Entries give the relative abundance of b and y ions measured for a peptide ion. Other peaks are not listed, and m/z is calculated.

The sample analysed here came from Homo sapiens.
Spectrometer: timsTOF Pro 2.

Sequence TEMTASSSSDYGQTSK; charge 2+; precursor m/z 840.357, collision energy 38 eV
231.098 48 b(2)
335.193 77 y(3)
362.138 56 b(3)
463.186 56 b(4)
520.273 33 y(5)
534.223 41 b(5)
621.255 18 b(6)
683.336 48 y(6)
708.287 19 b(7)
798.363 9 y(7)
885.395 47 y(8)
972.427 10 y(9)
997.378 10 b(10)
1059.459 48 y(10)
1146.491 100 y(11)
1217.528 53 y(12)
1318.576 40 y(13)
1446.569 41 b(14)
1449.616 18 y(14)

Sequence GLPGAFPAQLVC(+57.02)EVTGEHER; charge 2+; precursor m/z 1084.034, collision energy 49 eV
441.220 47 y(3)
543.293 100 b(6)
728.332 79 y(6)
956.443 31 y(8)
1051.594 55 b(11)
1215.542 19 y(10)
1328.626 14 y(11)
1456.685 16 y(12)
1527.722 13 y(13)
1624.775 51 y(14)

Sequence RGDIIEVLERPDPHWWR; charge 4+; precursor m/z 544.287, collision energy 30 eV
329.157 41 b(3)
342.672 29 y(4)²⁺
361.198 43 y(2)
391.198 70 y(5)²⁺
442.241 71 b(4)
547.278 92 y(3)
575.289 14 y(8)²⁺
591.336 100 b(10)²⁺
639.862 51 b(11)²⁺
684.336 58 y(4)
684.367 86 b(6)
696.352 13 y(10)²⁺
697.375 29 b(12)²⁺
781.389 56 y(5)
783.436 49 b(7)
1009.516 28 y(16)²⁺

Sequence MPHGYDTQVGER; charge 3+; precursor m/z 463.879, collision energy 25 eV
361.183 56 y(3)
423.181 48 b(4)
460.251 42 y(4)
701.271 36 b(6)
1024.469 100 y(9)

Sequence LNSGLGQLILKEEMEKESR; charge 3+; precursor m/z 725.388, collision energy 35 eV
262.151 70 y(2)
372.188 52 b(4)
485.272 57 b(5)
519.232 52 y(8)²⁺
542.293 26 b(6)
583.280 58 y(9)²⁺
639.822 72 y(10)²⁺
648.331 52 y(5)
696.364 27 y(11)²⁺
752.906 33 y(12)²⁺
779.372 29 y(6)
816.935 69 y(13)²⁺
845.446 100 y(14)²⁺
901.988 90 y(15)²⁺
908.414 24 y(7)
930.498 40 y(16)²⁺
974.014 31 y(17)²⁺
1031.036 73 y(18)²⁺
1037.457 49 y(8)
1165.552 30 y(9)
1278.636 50 y(10)
1391.720 62 y(11)
1504.804 12 y(12)

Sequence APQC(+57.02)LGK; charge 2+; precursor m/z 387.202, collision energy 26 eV
204.134 37 y(2)
297.156 16 b(3)
317.218 54 y(3)
477.249 80 y(4)
605.308 100 y(5)
702.360 25 y(6)

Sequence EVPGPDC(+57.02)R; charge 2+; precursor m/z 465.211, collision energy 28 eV
335.150 90 y(2)
450.177 19 y(3)
547.229 59 y(4)
604.251 78 y(5)
701.304 100 y(6)

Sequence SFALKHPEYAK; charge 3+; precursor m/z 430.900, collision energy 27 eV
381.213 13 y(3)
436.735 47 y(7)²⁺
455.743 36 b(8)²⁺
493.277 55 y(8)²⁺
510.256 100 y(4)
607.309 91 y(5)
744.367 50 y(6)
872.462 26 y(7)
910.478 12 b(8)